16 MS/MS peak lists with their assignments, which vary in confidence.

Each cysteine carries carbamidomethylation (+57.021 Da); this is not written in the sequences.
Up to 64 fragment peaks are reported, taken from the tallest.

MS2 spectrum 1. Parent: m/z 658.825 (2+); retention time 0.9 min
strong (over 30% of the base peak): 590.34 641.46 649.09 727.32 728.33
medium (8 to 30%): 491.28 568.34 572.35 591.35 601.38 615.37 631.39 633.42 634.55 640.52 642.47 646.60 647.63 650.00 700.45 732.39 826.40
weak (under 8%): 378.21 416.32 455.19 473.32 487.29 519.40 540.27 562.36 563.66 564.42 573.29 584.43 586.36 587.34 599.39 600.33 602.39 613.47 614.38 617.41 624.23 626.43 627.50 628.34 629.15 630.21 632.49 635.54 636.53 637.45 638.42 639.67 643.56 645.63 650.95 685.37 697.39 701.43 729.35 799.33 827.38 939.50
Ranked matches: {"TFELVPGDGEPR": "90%"}
Mods: none
Theoretical neutral mass: 1315.6408 Da
Intensity explained: 37%
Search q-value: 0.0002
Fragment assignments:
378.21,b_3
473.32,b_4-18
491.28,b_4
562.36,a_5
572.35,b_5-18
590.34,b_5
591.35,b_5 M+1
727.32,y_7
728.33,y_7 M+1
826.40,y_8
827.38,y_8 M+1
939.50,y_9

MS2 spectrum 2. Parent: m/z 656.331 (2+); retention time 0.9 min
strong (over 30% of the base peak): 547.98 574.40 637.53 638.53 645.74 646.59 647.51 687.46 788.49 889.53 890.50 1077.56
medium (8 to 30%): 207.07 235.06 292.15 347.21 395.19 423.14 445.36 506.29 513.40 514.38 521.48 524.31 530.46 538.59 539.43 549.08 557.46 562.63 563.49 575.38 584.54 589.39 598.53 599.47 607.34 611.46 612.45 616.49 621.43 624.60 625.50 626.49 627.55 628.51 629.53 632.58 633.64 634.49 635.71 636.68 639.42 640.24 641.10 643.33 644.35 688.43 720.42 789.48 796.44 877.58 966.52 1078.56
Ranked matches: {"YAGMTTLEAGGIK": "99%"}
Mods: none
Theoretical neutral mass: 1310.6540 Da
Intensity explained: 45%
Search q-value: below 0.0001
Fragment assignments:
207.07,a_2
235.06,b_2
292.15,b_3
395.19,a_4
423.14,b_4
445.36,y_5
506.29,b_5-18
524.31,b_5
539.43,y_11^2+
574.40,y_6
575.38,y_6 M+1
607.34,b_6-18
647.51,parent-18^2+
687.46,y_7
688.43,y_7 M+1
720.42,b_7-18
788.49,y_8
789.48,y_8 M+1
889.53,y_9
890.50,y_9 M+1
1077.56,y_11
1078.56,y_11 M+1

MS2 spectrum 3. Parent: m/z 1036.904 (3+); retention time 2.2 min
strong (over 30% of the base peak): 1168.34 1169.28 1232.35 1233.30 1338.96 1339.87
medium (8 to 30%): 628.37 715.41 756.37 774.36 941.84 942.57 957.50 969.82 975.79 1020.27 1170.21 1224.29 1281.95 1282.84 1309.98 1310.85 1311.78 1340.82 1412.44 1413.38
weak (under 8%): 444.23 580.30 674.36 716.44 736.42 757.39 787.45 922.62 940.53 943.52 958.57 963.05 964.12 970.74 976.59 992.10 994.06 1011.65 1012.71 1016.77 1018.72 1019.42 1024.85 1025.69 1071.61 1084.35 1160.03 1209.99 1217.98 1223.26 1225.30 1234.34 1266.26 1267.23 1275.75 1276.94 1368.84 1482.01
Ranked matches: {"IATFGGVQPAALAELTEVLNGLLDGQNLKR": "90%"}
Mods: none
Theoretical neutral mass: 3107.6979 Da
Intensity explained: 42%
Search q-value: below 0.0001
Fragment assignments:
628.37,b_7-18
715.41,y_6
716.44,y_6 M+1
756.37,b_8-18
774.36,b_8
941.84,b_19^2+ or y_27^3+
942.57,b_10
975.79,y_28^3+
992.10,y_18^2+
1168.34,y_22^2+
1232.35,y_23^2+
1281.95,y_24^2+
1338.96,y_26^2+
1412.44,y_27^2+

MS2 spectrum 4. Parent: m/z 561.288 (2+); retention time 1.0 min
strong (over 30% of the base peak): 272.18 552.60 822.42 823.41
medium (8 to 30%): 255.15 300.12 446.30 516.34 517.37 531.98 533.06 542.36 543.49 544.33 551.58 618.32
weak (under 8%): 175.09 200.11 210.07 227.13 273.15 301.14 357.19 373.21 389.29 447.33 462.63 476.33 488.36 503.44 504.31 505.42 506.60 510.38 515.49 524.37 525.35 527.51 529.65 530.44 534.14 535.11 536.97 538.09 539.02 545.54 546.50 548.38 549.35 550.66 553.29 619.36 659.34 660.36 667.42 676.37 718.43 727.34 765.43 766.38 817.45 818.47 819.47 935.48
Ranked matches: {"WIGFGDGTIR": "99%"}
Mods: none
Theoretical neutral mass: 1120.5665 Da
Intensity explained: 54%
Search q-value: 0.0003
Fragment assignments:
175.09,y_1
272.18,a_2
300.12,b_2
357.19,b_3
389.29,y_3
446.30,y_4
447.33,y_4 M+1
476.33,a_4
504.31,b_4
552.60,parent-18^2+
618.32,y_6
619.36,y_6 M+1
676.37,b_6
765.43,y_7
766.38,y_7 M+1
822.42,y_8
823.41,y_8 M+1
935.48,y_9

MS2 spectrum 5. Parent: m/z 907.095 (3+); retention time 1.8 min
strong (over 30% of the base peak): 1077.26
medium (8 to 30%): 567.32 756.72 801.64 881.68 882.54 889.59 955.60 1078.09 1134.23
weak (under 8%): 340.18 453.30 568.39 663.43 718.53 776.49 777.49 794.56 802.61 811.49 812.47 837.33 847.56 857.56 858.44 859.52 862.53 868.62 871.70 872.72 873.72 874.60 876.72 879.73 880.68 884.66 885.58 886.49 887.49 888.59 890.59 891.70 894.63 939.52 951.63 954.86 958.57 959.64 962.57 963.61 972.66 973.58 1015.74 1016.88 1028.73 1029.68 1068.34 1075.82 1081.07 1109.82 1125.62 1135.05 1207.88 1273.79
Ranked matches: {"[Gln->pyro-Glu]-QVELNPFFCPDADKLDALDELMR": "99%"}
Mods: cyclisation to pyroglutamate on the N-terminus
Theoretical neutral mass: 2718.2669 Da
Intensity explained: 52%
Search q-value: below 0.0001
Fragment assignments:
340.18,b_3
453.30,b_4
567.32,b_5
568.39,b_5 M+1
663.43,y_5
756.72,y_19^3+
776.49,y_6
801.64,y_14^2+
811.49,b_7
847.56,y_7
881.68,y_15^2+
958.57,b_8
959.64,b_8 M+1
962.57,y_8
963.61,y_8 M+1
972.66,b_17^2+
1028.73,y_17^2+
1077.26,y_18^2+
1134.23,y_19^2+

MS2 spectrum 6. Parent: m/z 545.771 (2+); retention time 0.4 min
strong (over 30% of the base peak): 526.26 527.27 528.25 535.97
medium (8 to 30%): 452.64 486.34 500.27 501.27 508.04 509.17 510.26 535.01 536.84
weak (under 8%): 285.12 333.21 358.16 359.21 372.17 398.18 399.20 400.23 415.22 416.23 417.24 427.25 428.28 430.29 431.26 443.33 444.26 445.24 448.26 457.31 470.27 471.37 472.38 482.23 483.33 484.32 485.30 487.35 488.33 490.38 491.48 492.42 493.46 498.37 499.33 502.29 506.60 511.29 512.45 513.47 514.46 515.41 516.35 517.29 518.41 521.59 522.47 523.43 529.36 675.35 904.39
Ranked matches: {"SVTQQVDSAR": "85%"}
Mods: none
Theoretical neutral mass: 1089.5415 Da
Intensity explained: 24%
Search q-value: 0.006
Fragment assignments:
333.21,y_3
398.18,b_4-18
416.23,b_4
448.26,y_4
452.64,y_8^2+
526.26,b_5-18
675.35,y_6
904.39,y_8

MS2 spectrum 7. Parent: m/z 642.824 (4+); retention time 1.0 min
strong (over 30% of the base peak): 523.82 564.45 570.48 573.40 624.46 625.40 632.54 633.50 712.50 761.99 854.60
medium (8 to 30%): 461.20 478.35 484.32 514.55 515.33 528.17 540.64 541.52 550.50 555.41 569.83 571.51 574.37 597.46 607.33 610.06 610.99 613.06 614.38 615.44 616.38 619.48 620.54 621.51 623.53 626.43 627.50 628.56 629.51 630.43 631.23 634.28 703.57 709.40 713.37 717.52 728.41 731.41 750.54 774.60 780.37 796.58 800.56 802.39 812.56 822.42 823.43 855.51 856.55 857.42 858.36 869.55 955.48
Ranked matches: {"TQRPSTCNTVETLLVHQDIAER": "99%"}
Mods: only the fixed ones
Theoretical neutral mass: 2567.2762 Da
Intensity explained: 26%
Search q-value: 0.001
Fragment assignments:
523.82,b_9^2+
570.48,b_5
571.51,b_5 M+1
573.40,b_10^2+
712.50,y_12^2+
731.41,y_6
761.99,y_13^2+
812.56,y_14^2+
869.55,y_15^2+

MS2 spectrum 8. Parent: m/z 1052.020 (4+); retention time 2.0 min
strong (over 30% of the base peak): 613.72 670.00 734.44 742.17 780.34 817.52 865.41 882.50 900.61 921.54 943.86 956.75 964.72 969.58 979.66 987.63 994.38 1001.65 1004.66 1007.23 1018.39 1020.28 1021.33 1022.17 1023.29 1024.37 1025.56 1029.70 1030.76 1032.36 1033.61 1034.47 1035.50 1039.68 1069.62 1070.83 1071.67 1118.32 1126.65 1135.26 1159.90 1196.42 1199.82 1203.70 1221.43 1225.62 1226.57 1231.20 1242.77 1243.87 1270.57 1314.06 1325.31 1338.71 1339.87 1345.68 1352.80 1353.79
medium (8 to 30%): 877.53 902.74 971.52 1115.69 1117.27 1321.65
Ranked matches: {"QFGPFVSDYAILYGYSQQVNQAMDSGLRPVVDSVNAIR": "90%"}
Mods: none
Theoretical neutral mass: 4204.0688 Da
Intensity explained: 14%
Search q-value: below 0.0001
Fragment assignments:
877.53,y_24-18^3+ or y_24-17^3+
1069.62,y_10
1135.26,y_21^2+
1203.70,b_21^2+
1225.62,y_11 or b_11
1242.77,y_23^2+
1321.65,b_12-17 or y_12-17
1338.71,y_12 or b_12
1352.80,y_25^2+

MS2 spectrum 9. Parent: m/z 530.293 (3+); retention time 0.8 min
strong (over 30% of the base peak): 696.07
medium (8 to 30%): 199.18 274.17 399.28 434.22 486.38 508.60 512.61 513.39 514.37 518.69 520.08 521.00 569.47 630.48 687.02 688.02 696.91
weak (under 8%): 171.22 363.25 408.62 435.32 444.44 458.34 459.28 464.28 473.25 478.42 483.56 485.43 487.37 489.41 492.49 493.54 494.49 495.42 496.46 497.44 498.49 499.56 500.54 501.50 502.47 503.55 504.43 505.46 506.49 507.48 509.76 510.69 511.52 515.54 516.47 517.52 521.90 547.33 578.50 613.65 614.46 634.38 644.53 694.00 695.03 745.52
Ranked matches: {"VVMEKPLGTSLATSR": "99%"}
Mods: none
Theoretical neutral mass: 1587.8654 Da
Intensity explained: 39%
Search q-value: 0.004
Fragment assignments:
199.18,b_2
274.17,y_5^2+
363.25,y_3
399.28,b_7^2+
434.22,y_4
435.32,y_4 M+1
459.28,b_4
547.33,y_5
569.47,b_11-18^2+ or b_5-18
630.48,y_12^2+
634.38,y_6
687.02,y_13-18^2+
696.07,y_13^2+

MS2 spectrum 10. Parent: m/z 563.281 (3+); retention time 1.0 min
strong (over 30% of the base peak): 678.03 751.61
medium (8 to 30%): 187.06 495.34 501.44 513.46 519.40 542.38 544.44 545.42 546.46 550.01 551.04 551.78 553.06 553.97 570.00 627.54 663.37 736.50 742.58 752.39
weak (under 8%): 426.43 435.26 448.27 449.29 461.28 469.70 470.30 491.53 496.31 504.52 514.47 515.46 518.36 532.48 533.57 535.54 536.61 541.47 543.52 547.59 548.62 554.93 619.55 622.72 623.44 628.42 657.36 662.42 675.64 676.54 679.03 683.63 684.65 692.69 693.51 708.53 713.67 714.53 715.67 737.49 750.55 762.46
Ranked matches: {"GEFTDLSSGHAGQLLR": "99%"}
Mods: none
Theoretical neutral mass: 1686.8325 Da
Intensity explained: 45%
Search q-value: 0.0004
Fragment assignments:
187.06,b_2
435.26,b_4
501.44,y_14^3+
513.46,y_10^2+
544.44,y_15^3+
550.01,b_5
551.78,b_11^2+
570.00,y_11^2+
627.54,y_12^2+
657.36,y_6
663.37,b_6
678.03,y_13^2+
742.58,y_14-18^2+
751.61,y_14^2+

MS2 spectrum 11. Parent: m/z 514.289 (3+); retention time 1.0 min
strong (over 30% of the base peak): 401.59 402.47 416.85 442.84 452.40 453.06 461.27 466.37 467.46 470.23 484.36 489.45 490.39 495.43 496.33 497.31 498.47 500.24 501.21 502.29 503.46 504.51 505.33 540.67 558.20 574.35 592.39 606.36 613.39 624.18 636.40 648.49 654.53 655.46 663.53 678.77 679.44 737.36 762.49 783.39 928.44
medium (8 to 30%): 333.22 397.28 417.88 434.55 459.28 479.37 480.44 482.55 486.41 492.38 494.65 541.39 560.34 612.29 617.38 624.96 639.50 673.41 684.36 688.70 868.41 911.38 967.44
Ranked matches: {"IAPLTTGDVVLQSAR": "90%"}
Mods: none
Theoretical neutral mass: 1539.8621 Da
Intensity explained: 24%
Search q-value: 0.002
Fragment assignments:
333.22,y_3
461.27,y_4
484.36,b_10^2+
496.33,b_5
574.35,y_5
639.50,b_13-18^2+
648.49,b_13^2+
654.53,b_7
655.46,b_7 M+1
673.41,y_6
678.77,y_13^2+
684.36,b_14^2+
868.41,b_9
967.44,b_10

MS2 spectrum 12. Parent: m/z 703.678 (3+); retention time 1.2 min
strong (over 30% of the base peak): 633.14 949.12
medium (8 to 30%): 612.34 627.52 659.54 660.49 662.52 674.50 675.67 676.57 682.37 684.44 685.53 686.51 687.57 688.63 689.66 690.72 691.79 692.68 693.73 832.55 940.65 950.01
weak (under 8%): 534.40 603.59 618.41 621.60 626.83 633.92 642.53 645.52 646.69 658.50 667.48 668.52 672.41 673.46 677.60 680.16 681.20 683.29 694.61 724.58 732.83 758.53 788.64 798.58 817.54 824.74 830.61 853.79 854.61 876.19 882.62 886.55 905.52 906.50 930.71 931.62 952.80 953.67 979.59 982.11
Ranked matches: {"VIPGFMIQGGGFNEQMQQK": "70%", "VIPGFMLQGGGFNEQMQQK": "20%"}
Fragment assignments under the best match:
534.40,y_4
612.34,y_11^2+
662.52,y_5
676.57,y_12^2+
758.53,b_7
886.55,b_8
905.52,y_7
949.12,y_17^2+

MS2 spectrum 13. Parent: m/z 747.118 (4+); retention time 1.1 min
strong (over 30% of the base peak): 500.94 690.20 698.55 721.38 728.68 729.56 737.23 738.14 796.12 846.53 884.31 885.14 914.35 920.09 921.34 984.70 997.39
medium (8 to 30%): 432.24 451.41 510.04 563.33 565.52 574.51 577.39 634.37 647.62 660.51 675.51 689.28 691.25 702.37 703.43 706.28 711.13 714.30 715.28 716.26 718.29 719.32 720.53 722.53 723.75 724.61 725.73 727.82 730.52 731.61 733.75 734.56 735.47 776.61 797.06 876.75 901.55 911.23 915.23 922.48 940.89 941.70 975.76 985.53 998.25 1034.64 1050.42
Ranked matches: {"HGGPEVLQTVEFTPAEPAEHEIQVENK": "90%"}
Mods: none
Theoretical neutral mass: 2984.4516 Da
Intensity explained: 23%
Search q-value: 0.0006
Fragment assignments:
510.04,b_10^2+
574.51,b_11^2+
577.39,b_6
698.55,b_13^2+
796.12,y_14^2+
846.53,y_15^2+
901.55,b_9-18
920.09,y_16^2+
984.70,y_17^2+

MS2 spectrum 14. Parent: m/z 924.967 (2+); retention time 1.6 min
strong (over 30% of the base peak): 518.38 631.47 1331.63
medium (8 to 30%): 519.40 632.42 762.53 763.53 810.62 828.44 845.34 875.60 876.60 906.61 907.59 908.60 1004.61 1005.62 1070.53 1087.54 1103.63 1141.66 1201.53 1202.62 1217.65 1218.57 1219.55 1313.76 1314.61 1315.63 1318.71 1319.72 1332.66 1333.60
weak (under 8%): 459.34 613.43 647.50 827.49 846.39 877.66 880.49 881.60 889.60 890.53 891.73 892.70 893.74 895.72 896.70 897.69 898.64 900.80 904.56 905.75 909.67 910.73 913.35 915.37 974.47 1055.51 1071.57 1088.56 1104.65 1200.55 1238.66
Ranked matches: {"NDMGLTNVEIMIPFVR": "99%"}
Mods: none
Theoretical neutral mass: 1847.9274 Da
Intensity explained: 69%
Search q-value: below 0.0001
Fragment assignments:
518.38,y_4
519.40,y_4 M+1
613.43,y_5-18
631.47,y_5
762.53,y_6
763.53,y_6 M+1
810.62,y_14^2+
827.49,b_8-18
828.44,b_8-17
845.34,b_8
846.39,b_8 M+1
875.60,y_7
876.60,y_7 M+1
974.47,b_9
1004.61,y_8
1005.62,y_8 M+1
1070.53,b_10-17
1071.57,b_10-17 M+1
1087.54,b_10
1088.56,b_10 M+1
1103.63,y_9
1104.65,y_9 M+1
1200.55,b_11-18
1201.53,b_11-17
1202.62,b_11-17 M+1
1217.65,y_10
1218.57,b_11
1219.55,b_11 M+1
1314.61,b_12-17
1315.63,b_12-17 M+1
1318.71,y_11
1319.72,y_11 M+1
1331.63,b_12
1332.66,b_12 M+1

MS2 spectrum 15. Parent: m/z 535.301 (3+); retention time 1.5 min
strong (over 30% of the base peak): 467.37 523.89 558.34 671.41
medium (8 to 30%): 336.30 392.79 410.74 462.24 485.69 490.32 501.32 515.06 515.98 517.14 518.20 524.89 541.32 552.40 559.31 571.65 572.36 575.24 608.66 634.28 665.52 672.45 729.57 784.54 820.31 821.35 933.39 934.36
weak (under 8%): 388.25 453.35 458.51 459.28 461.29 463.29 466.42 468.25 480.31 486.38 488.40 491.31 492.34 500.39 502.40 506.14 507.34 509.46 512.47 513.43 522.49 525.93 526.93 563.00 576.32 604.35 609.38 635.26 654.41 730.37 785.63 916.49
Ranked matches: {"NHVDPAWLIGLLQK": "99%"}
Mods: none
Theoretical neutral mass: 1602.8882 Da
Intensity explained: 68%
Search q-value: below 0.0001
Fragment assignments:
336.30,y_6^2+
388.25,y_3
392.79,y_7^2+
410.74,b_7^2+
467.37,b_8^2+
485.69,y_8^2+
501.32,y_4
502.40,y_4 M+1
523.89,b_9^2+
541.32,y_5-17
552.40,b_10^2+
558.34,y_5
559.31,y_5 M+1
634.28,b_6
635.26,b_6 M+1
654.41,y_6-17
665.52,b_12^2+
671.41,y_6
672.45,y_6 M+1
729.57,b_13^2+
784.54,y_7
785.63,y_7 M+1
820.31,b_7
821.35,b_7 M+1
933.39,b_8
934.36,b_8 M+1

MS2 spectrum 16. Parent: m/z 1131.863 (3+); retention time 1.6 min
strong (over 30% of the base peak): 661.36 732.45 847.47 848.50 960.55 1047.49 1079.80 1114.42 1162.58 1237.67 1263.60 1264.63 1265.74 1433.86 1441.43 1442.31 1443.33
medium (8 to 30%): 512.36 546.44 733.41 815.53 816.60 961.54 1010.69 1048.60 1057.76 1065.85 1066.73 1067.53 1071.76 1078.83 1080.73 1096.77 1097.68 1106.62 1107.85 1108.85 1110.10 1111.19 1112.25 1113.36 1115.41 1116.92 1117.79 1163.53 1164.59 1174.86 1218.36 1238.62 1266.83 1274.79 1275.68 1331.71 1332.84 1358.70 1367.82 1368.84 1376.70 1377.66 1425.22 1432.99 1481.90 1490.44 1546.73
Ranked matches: {"ILNAVPAGHDFTPLM[Oxidation]TCYLTDSLDADELER": "90%"}
Mods: oxidation on M15
Theoretical neutral mass: 3392.5905 Da
Intensity explained: 45%
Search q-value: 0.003
Fragment assignments:
546.44,y_4
661.36,y_5
732.45,y_6
733.41,y_6 M+1
847.47,y_7
848.50,y_7 M+1
960.55,y_8
961.54,y_8 M+1
1047.49,y_9
1048.60,y_9 M+1
1079.80,y_18^2+
1116.92,b_20^2+
1162.58,y_10
1163.53,y_10 M+1
1263.60,y_11
1264.63,y_11 M+1
1331.71,b_24^2+
1376.70,y_12
1377.66,y_12 M+1
1442.31,y_25^2+

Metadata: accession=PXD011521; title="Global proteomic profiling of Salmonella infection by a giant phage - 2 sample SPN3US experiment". Digest: trypsin. Mass spectrometer used: LTQ Orbitrap Velos. The fragment scans are low resolution (about ±0.5 m/z).